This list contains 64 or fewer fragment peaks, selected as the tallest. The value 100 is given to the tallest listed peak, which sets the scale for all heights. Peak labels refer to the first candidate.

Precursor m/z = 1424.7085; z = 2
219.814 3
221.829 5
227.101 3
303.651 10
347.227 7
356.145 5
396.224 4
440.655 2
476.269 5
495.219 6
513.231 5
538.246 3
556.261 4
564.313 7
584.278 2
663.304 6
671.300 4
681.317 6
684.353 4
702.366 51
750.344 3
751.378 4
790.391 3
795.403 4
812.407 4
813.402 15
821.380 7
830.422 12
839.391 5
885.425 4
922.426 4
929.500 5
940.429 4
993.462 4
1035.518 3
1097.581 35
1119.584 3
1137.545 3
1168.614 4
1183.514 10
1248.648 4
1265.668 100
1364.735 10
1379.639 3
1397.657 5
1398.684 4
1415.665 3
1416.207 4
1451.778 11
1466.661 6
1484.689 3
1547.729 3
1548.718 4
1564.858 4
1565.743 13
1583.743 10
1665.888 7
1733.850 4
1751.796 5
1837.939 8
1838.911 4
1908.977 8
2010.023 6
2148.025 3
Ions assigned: y(3) = 347.227 | y(4) = 476.269 | y(6) = 702.366 | y(7) = 830.422 | y(8) = 929.500 | y(10) = 1097.581 | y(11) = 1168.614 | y(12) = 1265.668 | y(13) = 1364.735 | y(14) = 1451.778 | y(15) = 1564.858 | y(16) = 1665.888 | y(18) = 1837.939 | y(19) = 1908.977 | y(20) = 2010.023 | b(5) = 513.231 | b(7) = 681.317 | b(9) = 839.391 | b(10) = 940.429 | b(13) = 1183.514 | b(15) = 1397.657 | b(16) = 1484.689 | b(17) = 1583.743 | y(6)-H2O = 684.353 | y(7)-H2O = 812.407 | y(7)-NH3 = 813.402 | y(12)-NH3 = 1248.648 | b(5)-H2O = 495.219 | b(7)-H2O = 663.304 | b(8)-H2O = 750.344 | b(9)-H2O = 821.380 | b(10)-H2O = 922.426 | b(11)-H2O = 993.462 | b(15)-H2O = 1379.639 | b(16)-H2O = 1466.661 | b(17)-H2O = 1565.743 | b(19)-H2O = 1733.850 | precursor-NH3++ = 1416.207 | int(PE) = 227.101 | int(PEE) = 356.145 | int(PAVQ) = 396.224 | int(PEESL) = 556.261 | int(PAPAVQ) = 564.313
Proposed sequence: (-17.03)-QKGDTPASATAGDTLSVPAPAVQPEESLK
Estimated probability: 0.99
PTMs: cyclisation to pyroglutamate on the N-terminus | Monoisotopic mass: 2847.4138 Da | Protein: Isoform 2 of MICOS complex subunit MIC60 (IMMT, Q16891-2) | Species: Homo sapiens | Order not shown by the fragments: Q1-T5, P6-A7, S8-A9, G12-D13, P20-A21, P24-E25, S27-K29

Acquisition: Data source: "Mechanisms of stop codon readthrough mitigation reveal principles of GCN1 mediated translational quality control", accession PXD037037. Species in the dataset: Caenorhabditis elegans and Homo sapiens. The peptides come from proteins digested with trypsin. Data were collected with HCD fragmentation on Q Exactive HF.